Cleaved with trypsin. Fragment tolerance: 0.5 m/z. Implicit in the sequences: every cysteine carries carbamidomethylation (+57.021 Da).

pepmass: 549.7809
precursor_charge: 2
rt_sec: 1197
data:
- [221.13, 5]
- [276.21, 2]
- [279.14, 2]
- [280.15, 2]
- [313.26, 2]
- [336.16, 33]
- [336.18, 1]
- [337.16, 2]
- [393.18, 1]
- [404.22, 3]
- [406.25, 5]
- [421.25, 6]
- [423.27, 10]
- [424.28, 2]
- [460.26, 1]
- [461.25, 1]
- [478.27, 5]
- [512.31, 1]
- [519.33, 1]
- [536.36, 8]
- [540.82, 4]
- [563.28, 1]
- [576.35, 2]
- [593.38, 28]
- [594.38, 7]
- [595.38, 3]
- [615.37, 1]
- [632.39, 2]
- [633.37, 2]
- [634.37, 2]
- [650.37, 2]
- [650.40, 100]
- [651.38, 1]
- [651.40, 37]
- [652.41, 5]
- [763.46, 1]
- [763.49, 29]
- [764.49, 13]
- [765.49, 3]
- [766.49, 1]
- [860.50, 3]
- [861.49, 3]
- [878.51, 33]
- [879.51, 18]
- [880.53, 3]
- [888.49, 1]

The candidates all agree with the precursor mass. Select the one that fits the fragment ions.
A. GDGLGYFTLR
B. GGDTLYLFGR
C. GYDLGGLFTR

C: GYDLGGLFTR. How many b and y ions match? 2 for A, 0 for B and 10 for C.

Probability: 0.99
Labelled peaks:
221.13	b2
276.21	y2
336.16	b3
406.25	y3-NH3
421.25	a4
423.27	y3
424.28	y3 M+1
478.27	a5
536.36	y4
540.82	p-H2O^2
563.28	b6
593.38	y5
594.38	y5 M+1
650.40	y6
651.38	y6 M+1
763.49	y7
764.49	y7 M+1
860.50	y8-H2O
878.51	y8
879.51	y8 M+1